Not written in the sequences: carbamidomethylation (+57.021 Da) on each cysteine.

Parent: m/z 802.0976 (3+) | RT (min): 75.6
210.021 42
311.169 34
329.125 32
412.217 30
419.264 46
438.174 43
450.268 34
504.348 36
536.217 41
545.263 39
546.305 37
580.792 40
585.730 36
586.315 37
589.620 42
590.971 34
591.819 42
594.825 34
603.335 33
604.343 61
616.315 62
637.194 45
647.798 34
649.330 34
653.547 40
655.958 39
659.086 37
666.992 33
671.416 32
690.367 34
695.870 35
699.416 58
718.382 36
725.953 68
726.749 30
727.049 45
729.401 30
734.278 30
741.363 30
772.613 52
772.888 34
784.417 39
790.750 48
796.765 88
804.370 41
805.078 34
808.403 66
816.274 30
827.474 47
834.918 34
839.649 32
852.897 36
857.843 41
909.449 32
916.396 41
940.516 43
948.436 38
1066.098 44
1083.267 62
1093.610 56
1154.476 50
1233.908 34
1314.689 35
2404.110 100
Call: KNVPLFQAATENPTFSQLTIGK, probability 60%; alternatively something unlisted, probability 40%
Neutral mass: 2403.271 Da
Assigned peaks:
* 546.31 = y10²⁺
* 603.34 = y11²⁺
* 718.38 = y13²⁺
* 699.42 = b6
* 827.47 = b7
* 729.40 = y7-NH3
* 591.82 = b11-NH3²⁺

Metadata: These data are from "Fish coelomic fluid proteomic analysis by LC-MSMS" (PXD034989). Peptides were generated by digestion with trypsin. Mass spectrometer: timsTOF Pro.